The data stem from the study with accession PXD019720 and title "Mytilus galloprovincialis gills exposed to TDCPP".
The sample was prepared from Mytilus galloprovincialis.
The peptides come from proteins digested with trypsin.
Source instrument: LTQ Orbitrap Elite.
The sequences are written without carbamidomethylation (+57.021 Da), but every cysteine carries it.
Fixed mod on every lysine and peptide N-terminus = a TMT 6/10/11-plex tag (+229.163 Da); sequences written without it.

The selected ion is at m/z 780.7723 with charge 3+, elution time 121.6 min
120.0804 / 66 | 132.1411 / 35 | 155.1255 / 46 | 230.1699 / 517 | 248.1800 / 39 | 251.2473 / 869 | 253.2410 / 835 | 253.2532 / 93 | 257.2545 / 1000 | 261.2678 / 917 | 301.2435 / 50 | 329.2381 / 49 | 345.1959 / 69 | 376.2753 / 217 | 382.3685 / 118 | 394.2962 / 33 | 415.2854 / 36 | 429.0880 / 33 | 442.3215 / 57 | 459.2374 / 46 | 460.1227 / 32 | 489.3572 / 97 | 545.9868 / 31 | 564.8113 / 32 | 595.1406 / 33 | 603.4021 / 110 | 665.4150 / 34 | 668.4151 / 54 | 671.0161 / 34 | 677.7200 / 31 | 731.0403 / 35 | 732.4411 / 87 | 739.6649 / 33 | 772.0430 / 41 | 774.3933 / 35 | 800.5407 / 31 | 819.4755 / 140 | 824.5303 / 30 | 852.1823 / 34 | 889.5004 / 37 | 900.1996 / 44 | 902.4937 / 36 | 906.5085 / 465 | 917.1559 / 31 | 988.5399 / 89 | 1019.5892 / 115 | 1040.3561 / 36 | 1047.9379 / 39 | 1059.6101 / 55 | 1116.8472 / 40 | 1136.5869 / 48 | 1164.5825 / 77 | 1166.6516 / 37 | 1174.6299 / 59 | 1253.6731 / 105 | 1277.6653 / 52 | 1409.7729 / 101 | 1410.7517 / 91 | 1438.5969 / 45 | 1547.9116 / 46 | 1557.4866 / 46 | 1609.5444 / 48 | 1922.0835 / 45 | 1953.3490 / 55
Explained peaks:
376.2753 → y1
489.3572 → y2
603.4021 → y3
732.4411 → y4
819.4755 → y5
906.5085 → y6
1019.5892 → y7
1166.6516 → y8
1253.6731 → y9
1409.7729 → y11
345.1959 → b1
459.2374 → b2
988.5399 → b5
1174.6299 → b7
120.0804 → Imm-F
230.1699 → tag ion
Interpretation: DNKDGVSFISSENLK
Probability: 0.99
Chemical formula: C94[13C]12H173N22[15N]3O33; Mass error: +0.4 ppm; Explained intensity: 29%; Organism: Mytilus galloprovincialis; Order not fixed by the main ion series: K3-D4